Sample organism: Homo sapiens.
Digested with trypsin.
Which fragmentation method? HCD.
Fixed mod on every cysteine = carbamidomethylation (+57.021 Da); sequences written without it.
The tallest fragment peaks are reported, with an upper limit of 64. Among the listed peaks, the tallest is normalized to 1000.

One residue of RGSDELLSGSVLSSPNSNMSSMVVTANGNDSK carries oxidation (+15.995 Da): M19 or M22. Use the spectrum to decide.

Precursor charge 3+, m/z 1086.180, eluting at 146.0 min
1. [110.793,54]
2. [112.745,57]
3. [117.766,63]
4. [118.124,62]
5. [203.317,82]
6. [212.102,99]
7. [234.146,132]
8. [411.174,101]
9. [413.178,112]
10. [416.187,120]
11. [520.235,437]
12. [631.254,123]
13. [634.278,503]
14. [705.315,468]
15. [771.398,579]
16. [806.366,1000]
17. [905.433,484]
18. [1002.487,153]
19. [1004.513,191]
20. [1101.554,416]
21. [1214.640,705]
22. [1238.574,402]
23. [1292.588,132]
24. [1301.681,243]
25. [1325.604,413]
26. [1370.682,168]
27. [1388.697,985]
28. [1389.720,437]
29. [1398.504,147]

The assignment to M22 agrees with y12 at 1238.574 and y13 at 1325.604, while the assignment to M19 does not. It sits on M22: RGSDELLSGSVLSSPNSNMSSM[+15.9949]VVTANGNDSK.

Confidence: strong
Peak assignments:
* 212.102 = internal PN
* 234.146 = y2
* 413.178 = internal PNSN
* 416.187 = b4
* 520.235 = y5
* 631.254 = internal PNSNMS
* 634.278 = y6
* 705.315 = y7
* 771.398 = b7
* 806.366 = y8
* 905.433 = y9
* 1002.487 = b10
* 1004.513 = y10
* 1101.554 = b11
* 1214.640 = b12
* 1238.574 = y12
* 1301.681 = b13
* 1325.604 = y13
* 1370.682 = b14-H2O
* 1388.697 = b14